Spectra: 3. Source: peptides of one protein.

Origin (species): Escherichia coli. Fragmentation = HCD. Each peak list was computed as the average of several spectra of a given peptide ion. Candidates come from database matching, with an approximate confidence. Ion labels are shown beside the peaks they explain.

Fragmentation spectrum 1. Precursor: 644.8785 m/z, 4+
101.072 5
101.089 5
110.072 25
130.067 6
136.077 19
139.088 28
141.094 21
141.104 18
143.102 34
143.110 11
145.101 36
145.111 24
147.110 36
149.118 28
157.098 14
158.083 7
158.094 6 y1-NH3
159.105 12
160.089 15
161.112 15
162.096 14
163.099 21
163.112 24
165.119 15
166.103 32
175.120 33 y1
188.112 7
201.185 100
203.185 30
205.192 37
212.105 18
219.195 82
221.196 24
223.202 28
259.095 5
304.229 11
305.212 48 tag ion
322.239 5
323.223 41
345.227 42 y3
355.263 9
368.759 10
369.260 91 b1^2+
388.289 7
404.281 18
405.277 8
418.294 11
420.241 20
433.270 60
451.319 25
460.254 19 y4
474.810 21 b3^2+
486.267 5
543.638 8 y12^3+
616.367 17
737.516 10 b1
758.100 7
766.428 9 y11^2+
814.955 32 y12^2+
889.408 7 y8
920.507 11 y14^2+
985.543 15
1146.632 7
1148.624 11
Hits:
  [iTRAQ8plex]-K[iTRAQ8plex]PNPPIK[iTRAQ8plex]NEADN[Deamidated]GLR - near certain, 99%

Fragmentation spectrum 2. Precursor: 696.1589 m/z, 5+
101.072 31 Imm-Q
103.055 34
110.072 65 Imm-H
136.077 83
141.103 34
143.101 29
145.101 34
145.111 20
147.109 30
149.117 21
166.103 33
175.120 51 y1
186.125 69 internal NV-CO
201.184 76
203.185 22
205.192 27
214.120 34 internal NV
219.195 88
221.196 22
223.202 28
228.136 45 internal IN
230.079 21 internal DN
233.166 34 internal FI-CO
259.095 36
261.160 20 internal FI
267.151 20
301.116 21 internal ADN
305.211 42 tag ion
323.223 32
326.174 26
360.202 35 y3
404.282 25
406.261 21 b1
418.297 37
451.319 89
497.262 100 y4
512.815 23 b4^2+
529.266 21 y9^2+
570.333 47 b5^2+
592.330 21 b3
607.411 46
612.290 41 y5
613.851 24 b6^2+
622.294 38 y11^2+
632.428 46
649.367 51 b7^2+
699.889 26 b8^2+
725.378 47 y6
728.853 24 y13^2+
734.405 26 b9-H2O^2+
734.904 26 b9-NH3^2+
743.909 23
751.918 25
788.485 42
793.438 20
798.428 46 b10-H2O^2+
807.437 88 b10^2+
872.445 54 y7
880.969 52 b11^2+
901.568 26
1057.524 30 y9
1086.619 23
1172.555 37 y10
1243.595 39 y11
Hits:
  [iTRAQ8plex]-TADK[iTRAQ8plex]DSATSQFFINVADNAFLDHGQR - near certain, 99%

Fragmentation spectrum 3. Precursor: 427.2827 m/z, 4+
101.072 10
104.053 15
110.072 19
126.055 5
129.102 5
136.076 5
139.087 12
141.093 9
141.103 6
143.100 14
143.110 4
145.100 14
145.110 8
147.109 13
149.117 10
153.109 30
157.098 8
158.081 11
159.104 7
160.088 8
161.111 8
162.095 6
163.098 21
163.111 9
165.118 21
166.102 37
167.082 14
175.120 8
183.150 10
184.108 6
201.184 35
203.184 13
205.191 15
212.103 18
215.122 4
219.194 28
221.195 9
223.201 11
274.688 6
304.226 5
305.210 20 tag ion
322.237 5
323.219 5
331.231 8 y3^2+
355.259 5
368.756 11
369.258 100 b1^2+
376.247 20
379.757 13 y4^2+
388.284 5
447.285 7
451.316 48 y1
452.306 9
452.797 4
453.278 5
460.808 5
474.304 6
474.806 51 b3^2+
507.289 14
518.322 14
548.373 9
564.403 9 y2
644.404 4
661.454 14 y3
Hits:
  [iTRAQ8plex]-K[iTRAQ8plex]PNPPIK[iTRAQ8plex] - near certain, 99%

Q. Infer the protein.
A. Peptidyl-prolyl cis-trans isomerase A (ppiA, P0AFL3).

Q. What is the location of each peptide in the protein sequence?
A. KPNPPIK (92-98), KPNPPIKNEADNGLR (92-106), TADKDSATSQFFINVADNAFLDHGQR (117-142).

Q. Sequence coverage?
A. They cover 22% of the protein, 41 of its 190 residues.